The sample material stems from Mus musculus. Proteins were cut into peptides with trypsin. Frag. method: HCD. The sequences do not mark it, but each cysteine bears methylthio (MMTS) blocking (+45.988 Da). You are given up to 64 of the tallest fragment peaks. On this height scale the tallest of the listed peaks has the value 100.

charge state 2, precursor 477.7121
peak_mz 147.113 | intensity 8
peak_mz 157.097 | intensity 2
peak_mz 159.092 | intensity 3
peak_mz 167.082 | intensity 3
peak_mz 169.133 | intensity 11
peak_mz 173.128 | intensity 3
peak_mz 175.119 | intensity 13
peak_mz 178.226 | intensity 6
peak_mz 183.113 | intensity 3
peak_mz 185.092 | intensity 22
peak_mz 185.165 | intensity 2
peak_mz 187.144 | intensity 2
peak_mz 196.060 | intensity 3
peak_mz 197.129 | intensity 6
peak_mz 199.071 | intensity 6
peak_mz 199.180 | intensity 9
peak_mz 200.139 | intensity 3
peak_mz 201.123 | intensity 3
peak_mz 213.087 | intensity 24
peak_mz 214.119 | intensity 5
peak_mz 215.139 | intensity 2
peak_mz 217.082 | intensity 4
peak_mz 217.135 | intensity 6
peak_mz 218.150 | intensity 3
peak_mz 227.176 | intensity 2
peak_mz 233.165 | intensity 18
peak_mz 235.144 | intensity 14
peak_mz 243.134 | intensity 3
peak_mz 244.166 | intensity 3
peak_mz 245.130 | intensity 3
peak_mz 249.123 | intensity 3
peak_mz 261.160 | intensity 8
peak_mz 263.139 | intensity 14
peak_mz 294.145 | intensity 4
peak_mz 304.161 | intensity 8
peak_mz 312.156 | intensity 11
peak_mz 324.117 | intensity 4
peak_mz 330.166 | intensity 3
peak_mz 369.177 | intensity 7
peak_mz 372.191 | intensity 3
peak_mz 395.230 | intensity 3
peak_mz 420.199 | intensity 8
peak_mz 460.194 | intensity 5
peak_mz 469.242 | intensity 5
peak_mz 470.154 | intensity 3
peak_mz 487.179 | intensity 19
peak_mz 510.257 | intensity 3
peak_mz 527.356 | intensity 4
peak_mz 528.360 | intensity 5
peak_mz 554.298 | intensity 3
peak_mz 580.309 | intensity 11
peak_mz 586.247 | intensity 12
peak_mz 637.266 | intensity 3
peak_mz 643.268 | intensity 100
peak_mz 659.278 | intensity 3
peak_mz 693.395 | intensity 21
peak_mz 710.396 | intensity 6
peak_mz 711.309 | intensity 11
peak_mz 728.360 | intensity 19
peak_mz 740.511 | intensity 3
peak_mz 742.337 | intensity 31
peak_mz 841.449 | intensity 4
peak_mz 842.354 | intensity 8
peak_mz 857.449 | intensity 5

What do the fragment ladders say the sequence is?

From precursor m/z 477.7121 and charge 2+, the neutral mass comes to 953.410 Da.

y ladder from the C-terminus, baseline water + proton = 19.018:
y1 175.119: +156.101 = R
y2 324.117: +148.998 = C(+45.99)
y3 487.179: +163.062 = Y
y4 586.247: +99.068 = V
y5 643.268: +57.021 = G
y6 742.337: +99.069 = V
From the last y ion to the intact peptide (MH+): 212.08 = maybe D + P; order not shown

Reading the b ions from the N-terminus, with a proton (1.007) as the start:
b2 213.087: +212.080 = maybe D + P; order not shown
b3 312.156: +99.069 = V
b4 369.177: +57.021 = G

Together the steps give [212.080]VGVYCR, with each open stretch written as its mass.

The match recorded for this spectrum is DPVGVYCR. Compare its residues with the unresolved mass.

DP accounts for the 212.080 gap (calc. 212.080).
The whole peptide comes to 953.410 Da, against 953.410 measured.

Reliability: almost certain, 99%
Peak assignments:
157.10  int(VG)
169.13  int(PV-CO)
175.12  y1
185.09  a2
197.13  int(PV)
213.09  b2
235.14  int(VY-CO)
263.14  int(VY)
294.15  b3-H2O
312.16  b3
324.12  y2
369.18  b4
420.20  y7(2+)
470.15  y3-NH3
487.18  y3
586.25  y4
643.27  y5
742.34  y6